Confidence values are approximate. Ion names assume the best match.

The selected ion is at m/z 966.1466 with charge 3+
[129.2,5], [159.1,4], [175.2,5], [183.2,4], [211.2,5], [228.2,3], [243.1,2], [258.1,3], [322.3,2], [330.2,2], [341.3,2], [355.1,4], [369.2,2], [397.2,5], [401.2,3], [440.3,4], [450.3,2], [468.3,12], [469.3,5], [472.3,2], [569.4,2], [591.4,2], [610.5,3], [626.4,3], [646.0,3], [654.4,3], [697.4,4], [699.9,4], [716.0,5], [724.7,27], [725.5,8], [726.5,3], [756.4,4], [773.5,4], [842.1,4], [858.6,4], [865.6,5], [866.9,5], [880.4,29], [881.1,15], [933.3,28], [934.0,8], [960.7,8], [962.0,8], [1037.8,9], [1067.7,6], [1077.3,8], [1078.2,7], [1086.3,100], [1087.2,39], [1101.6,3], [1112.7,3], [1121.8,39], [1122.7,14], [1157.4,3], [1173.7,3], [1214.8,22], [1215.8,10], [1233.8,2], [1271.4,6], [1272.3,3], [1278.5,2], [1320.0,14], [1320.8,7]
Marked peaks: 1086.3 [y22 2+], 1121.8 [y23 2+], 724.7 [y7-H2O or y22 3+], 1214.8 [b12], 1320.0 [y26 2+], 468.3 [b5], 1215.8 [b12 isotope], 1037.8 [y21 2+], 1067.7 [y11-NH3], 175.2 [y1], 469.3 [b5 isotope], 355.1 [b4], 842.1 [y17 2+], 858.6 [b17 2+], 159.1 [immonium W], 654.4 [b6], 258.1 [b3], 450.3 [b5-H2O], 591.4 [y12 2+]
Ranking:
1. SGLPLWAPPHSAPGEN(+0.98)CPSPSAVPAGSRR: 30%
2. SGLPLWAPPHSAPGENCPSPSAVPAGSRR at M+1: 10%
Deamidation and a 13C precursor both add about 1 Da.

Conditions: Taxonomy: Mus musculus. The peptides come from proteins digested with trypsin. The mass spectrometer used was Orbitrap Fusion, with HCD as the fragmentation method. MS2 resolution: low (0.5 m/z tolerance).